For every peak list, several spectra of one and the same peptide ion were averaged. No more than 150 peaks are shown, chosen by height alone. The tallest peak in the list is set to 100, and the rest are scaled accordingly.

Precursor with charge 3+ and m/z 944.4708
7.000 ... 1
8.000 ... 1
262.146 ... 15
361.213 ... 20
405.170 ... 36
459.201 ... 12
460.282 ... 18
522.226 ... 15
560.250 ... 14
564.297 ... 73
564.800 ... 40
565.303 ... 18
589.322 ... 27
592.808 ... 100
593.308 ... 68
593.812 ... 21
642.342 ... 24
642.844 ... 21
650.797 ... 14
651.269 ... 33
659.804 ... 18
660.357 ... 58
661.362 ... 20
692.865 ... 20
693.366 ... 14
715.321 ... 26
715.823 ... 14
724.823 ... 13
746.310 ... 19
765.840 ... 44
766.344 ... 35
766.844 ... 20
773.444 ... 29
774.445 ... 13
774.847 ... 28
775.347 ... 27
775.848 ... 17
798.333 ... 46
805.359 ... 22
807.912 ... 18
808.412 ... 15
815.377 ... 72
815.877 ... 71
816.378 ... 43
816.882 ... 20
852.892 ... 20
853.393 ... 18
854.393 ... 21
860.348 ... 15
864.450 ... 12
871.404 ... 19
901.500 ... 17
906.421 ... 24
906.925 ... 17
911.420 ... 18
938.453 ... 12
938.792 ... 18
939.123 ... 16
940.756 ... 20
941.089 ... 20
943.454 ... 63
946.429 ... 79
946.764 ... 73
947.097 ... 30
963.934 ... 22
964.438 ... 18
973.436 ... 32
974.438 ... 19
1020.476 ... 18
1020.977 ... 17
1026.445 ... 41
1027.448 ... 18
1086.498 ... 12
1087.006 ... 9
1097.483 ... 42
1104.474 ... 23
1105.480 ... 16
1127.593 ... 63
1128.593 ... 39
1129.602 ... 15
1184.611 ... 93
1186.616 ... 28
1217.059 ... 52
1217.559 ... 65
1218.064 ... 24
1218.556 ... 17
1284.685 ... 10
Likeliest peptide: LESETGENLMLTETVGPEQIAEVVSR
ID confidence: 0.99
Chemical formula: C119H199N31O46S
Stretches of unproven order: L1-E4, G6-E7, T12-E13, P17-E18, S25-R26
Fragment assignments: y2 (262.146) | y3 (361.213) | b4 (459.201) | y4 (460.282) | b5 (560.250) | y10 2+ (564.297) | y10 2+ M+1 (564.800) | y10 2+ M+2 (565.303) | y5 (589.322) | y11 2+ (592.808) | y11 2+ M+1 (593.308) | y11 2+ M+2 (593.812) | y12 2+ (642.342) | y12 2+ M+1 (642.844) | y6 (660.357) | y6 M+1 (661.362) | y13 2+ (692.865) | y13 2+ M+1 (693.366) | b7 (746.310) | y7 (773.444) | y7 M+1 (774.445) | y15 2+ (807.912) | y15 2+ M+1 (808.412) | b8 (860.348) | y16 2+ (864.450) | y8 (901.500) | precursor-H2O 3+ (938.453) | precursor-H2O 3+ M+1 (938.792) | precursor-H2O 3+ M+2 (939.123) | b9 (973.436) | b9 M+1 (974.438) | b10 (1104.474) | b10 M+1 (1105.480) | y10 (1127.593) | y10 M+1 (1128.593) | y10 M+2 (1129.602) | y11 (1184.611)

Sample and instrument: The sample was prepared from Zea mays. Fragmentation method: CID.